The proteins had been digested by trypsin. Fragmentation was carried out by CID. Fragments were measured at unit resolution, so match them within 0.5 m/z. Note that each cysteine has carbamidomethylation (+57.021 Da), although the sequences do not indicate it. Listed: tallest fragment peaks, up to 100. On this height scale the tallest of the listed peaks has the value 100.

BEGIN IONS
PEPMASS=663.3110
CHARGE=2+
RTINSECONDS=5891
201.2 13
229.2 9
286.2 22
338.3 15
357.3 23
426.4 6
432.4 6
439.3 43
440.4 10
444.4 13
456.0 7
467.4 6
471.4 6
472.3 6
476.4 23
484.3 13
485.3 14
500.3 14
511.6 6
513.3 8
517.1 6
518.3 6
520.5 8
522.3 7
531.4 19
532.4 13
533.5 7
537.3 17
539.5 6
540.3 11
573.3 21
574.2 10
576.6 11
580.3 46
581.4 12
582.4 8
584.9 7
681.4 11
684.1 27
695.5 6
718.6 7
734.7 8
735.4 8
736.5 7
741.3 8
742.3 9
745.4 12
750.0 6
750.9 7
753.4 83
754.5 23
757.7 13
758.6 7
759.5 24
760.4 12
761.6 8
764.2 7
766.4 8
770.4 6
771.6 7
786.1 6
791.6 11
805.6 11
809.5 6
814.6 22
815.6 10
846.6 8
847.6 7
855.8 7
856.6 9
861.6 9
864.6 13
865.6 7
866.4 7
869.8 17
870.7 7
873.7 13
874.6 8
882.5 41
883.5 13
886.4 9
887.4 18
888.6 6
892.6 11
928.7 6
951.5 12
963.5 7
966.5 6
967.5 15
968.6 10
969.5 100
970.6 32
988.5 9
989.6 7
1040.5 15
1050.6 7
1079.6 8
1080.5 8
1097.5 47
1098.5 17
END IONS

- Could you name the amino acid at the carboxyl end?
  R (arginine).

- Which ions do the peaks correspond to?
  969.5 (y7), 753.4 (y5), 1097.5 (y9), 439.3 (y3), 882.5 (y6), 970.6 (y7 isotope), 759.5 (b7), 357.3 (b4), 754.5 (y5 isotope), 286.2 (b3), 573.3 (b6), 887.4 (b8), 1098.5 (y9 isotope), 1040.5 (y8), 338.3 (y2), 485.3 (y7²⁺), 444.4 (b5), 201.2 (a2), 883.5 (y6 isotope), 760.4 (b7 isotope), 440.4 (y3 isotope), 574.2 (b6 isotope), 229.2 (b2), 988.5 (b9), 1080.5 (y9-NH3), 741.3 (b7-H2O), 735.4 (y5-H2O), 1079.6 (y9-H2O), 888.6 (b8 isotope)

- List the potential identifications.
  * DLGASEWQTYR | 0.99

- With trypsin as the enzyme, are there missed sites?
  No site was missed.

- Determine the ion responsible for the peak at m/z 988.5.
  That peak, m/z 988.5, is b9: the first 9 residues (DLGASEWQT), charge 1+.